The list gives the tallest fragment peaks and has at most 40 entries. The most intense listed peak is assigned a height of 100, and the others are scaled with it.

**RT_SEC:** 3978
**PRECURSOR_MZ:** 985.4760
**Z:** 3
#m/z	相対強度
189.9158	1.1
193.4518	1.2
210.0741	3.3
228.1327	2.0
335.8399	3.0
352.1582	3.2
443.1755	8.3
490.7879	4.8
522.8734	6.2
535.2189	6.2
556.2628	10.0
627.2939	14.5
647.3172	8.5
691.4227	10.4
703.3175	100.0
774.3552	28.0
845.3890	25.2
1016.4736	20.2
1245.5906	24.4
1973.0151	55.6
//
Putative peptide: INSATTTALPGNTVC(cam)FGFSAVAAPAGNC(cam)GK (low, 60%)
Annotation:
535.2189,y5
703.3175,y7
352.1582,y7++
774.3552,y8
845.3890,y9
228.1327,b2

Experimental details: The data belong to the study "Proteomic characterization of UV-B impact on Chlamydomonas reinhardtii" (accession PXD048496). Sample: Chlamydomonas reinhardtii. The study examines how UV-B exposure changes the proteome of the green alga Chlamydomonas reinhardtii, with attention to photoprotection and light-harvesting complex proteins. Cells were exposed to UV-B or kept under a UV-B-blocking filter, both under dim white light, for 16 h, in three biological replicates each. Conditions of this sample: material: cells, membrane-enriched pellet; treatment: control (UV-B blocked); time: 16 h; medium: High Salt Medium. The sample was digested using trypsin. For these measurements the instrument was Q Exactive HF.